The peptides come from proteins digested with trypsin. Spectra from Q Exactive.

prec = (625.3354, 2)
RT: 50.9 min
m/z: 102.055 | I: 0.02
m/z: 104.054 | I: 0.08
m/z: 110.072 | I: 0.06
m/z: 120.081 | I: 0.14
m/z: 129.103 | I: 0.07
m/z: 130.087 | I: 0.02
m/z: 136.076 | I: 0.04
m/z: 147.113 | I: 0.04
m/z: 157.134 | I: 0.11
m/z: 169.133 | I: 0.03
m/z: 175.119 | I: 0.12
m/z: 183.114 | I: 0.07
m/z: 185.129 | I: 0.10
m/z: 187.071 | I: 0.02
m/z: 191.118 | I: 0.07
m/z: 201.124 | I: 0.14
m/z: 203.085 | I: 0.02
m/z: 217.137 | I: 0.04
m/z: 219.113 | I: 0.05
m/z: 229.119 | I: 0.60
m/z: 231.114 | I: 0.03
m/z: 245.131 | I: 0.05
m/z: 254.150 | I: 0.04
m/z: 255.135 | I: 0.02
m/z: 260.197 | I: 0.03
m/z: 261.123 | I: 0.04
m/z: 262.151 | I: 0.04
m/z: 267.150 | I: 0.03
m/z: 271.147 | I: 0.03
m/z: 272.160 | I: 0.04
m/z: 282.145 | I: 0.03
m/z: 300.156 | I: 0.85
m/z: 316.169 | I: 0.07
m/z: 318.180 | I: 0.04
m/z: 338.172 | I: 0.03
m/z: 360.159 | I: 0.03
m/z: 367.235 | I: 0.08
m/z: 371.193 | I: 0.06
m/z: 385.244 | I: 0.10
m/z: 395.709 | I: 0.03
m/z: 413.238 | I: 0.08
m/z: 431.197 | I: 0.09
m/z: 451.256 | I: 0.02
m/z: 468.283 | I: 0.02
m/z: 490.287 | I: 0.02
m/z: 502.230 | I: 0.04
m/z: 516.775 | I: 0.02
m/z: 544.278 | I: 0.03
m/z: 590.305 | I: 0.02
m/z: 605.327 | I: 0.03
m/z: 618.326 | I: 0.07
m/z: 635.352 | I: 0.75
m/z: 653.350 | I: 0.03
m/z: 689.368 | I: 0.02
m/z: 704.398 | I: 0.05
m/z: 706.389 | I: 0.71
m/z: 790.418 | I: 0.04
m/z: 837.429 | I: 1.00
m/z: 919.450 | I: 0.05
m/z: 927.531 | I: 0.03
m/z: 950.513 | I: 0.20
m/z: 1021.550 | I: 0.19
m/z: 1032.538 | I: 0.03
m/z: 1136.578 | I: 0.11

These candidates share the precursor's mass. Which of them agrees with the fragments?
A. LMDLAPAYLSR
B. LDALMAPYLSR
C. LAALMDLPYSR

Selected: B, LDALMAPYLSR. Matching the b and y ions to the spectrum gives 7 for A, 13 for B and 6 for C.

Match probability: 0.99
Peaks accounted for: 104.054 [Imm-M], 136.076 [Imm-Y], 157.134 [int AL-CO], 175.119 [y1], 185.129 [int AL], 187.071 [int DA], 201.124 [a2], 203.085 [int MA], 217.137 [int LM-CO], 229.119 [b2], 245.131 [int LM], 261.123 [int PY], 262.151 [y2], 272.160 [a3], 282.145 [b3-H2O], 300.156 [b3], 316.169 [int ALM], 318.180 [y5++], 385.244 [a4], 413.238 [b4], 431.197 [int DALM], 544.278 [b5], 618.326 [y5-NH3], 635.352 [y5], 689.368 [y6-NH3], 706.389 [y6], 837.429 [y7], 950.513 [y8], 1021.550 [y9], 1136.578 [y10]